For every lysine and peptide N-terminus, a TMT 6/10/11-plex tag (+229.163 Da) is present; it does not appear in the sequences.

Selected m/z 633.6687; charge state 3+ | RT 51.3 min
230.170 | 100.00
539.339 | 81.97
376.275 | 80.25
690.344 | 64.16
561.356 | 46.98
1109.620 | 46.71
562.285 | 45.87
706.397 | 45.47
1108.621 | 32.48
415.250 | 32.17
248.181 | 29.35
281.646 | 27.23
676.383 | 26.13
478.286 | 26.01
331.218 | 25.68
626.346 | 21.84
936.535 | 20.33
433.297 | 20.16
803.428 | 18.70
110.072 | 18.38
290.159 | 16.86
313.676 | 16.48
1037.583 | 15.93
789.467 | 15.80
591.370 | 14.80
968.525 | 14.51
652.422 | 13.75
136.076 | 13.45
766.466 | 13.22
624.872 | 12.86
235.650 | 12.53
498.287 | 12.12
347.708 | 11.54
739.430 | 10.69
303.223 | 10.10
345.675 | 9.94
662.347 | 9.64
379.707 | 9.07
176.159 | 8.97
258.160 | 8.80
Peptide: NAM[Oxidation]QIQSDNLYK
Match confidence: 0.99
Other possibilities: none
Monoisotopic mass: 1897.9973 Da
Precursor error: -6.9 ppm
Bonds covered: 9 of 11
From protein: Nebulin (NEB, F6U1P4)
Location: 1666-1677
Species: Equus caballus
Residues whose order the peaks leave open: N1-A2, S7-D8
Matched peaks:
230.170 | 100.00 <whole tag>
539.339 | 81.97 <y2>
376.275 | 80.25 <y1>
690.344 | 64.16 <b4>
561.356 | 46.98 <n/a>
1109.620 | 46.71 <n/a>
562.285 | 45.87 <b3>
706.397 | 45.47 <n/a>
1108.621 | 32.48 <n/a>
415.250 | 32.17 <b2>
248.181 | 29.35 <n/a>
281.646 | 27.23 <n/a>
676.383 | 26.13 <n/a>
478.286 | 26.01 <n/a>
331.218 | 25.68 <n/a>
626.346 | 21.84 <b4-CH4SO>
936.535 | 20.33 <n/a>
433.297 | 20.16 <n/a>
803.428 | 18.70 <b5>
110.072 | 18.38 <n/a>
290.159 | 16.86 <n/a>
313.676 | 16.48 <n/a>
1037.583 | 15.93 <n/a>
789.467 | 15.80 <n/a>
591.370 | 14.80 <n/a>
968.525 | 14.51 <y6>
652.422 | 13.75 <y3>
136.076 | 13.45 <Imm-Y>
766.466 | 13.22 <y4>
624.872 | 12.86 <n/a>
235.650 | 12.53 <n/a>
498.287 | 12.12 <b3-CH4SO>
347.708 | 11.54 <n/a>
739.430 | 10.69 <b5-CH4SO>
303.223 | 10.10 <n/a>
345.675 | 9.94 <n/a>
662.347 | 9.64 <a4>
379.707 | 9.07 <n/a>
176.159 | 8.97 <n/a>
258.160 | 8.80 <n/a>

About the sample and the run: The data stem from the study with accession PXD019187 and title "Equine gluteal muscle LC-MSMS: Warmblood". The sample was prepared from Equus caballus. The sample: strain: Warmblood; material: gluteus medius muscle; mixed groups: myofibrillar myopathy and control horses in one TMT10 set; extract: RIPA buffer protein extract, tryptic peptides. Protein digestion was performed with trypsin. Spectrometer: Q Exactive HF.